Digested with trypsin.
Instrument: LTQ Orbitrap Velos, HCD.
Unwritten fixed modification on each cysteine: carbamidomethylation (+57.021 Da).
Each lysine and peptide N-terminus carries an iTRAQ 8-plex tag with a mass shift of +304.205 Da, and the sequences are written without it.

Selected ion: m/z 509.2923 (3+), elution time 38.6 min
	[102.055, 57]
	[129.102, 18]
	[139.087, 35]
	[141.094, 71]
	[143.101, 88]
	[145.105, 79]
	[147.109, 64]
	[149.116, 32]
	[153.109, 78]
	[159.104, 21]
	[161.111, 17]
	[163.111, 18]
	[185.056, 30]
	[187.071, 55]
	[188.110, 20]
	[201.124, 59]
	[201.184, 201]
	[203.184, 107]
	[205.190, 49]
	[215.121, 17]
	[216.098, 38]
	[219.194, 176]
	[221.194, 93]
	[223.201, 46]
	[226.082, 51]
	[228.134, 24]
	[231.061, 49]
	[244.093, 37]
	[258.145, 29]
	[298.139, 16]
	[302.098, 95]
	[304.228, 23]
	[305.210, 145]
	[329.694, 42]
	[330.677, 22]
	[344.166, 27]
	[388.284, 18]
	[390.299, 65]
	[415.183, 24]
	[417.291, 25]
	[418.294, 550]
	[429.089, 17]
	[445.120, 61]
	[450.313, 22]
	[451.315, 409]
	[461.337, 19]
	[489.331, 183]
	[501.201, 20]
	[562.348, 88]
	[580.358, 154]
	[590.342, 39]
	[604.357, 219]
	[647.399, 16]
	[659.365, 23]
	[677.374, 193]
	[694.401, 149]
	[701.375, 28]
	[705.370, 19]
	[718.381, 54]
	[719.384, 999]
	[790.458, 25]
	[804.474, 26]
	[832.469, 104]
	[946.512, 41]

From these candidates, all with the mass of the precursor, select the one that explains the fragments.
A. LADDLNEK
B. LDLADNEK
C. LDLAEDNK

Option A. Count the b and y ions that match: 9 for A, 6 for B and 2 for C.

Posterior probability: 99%
Assigned peaks: b4+ at 719.38 | b1+ at 418.29 | y1+ at 451.32 | b3+ at 604.36 | y3-NH3+ at 677.37 | b2+ at 489.33 | y2+ at 580.36 | y3+ at 694.40 | cleaved tag at 305.21 | b5+ at 832.47 | internal ADD at 302.10 | y2-H2O+ at 562.35 | a1+ at 390.30 | immonium E at 102.06 | internal AD at 187.07 | internal NE-H2O at 226.08 | internal DD at 231.06 | b6+ at 946.51 | internal NE-CO at 216.10 | internal NE at 244.09 | b4-H2O+ at 701.38 | a5+ at 804.47 | y4-NH3+ at 790.46 | internal ADDL at 415.18 | internal LN at 228.13 | a2+ at 461.34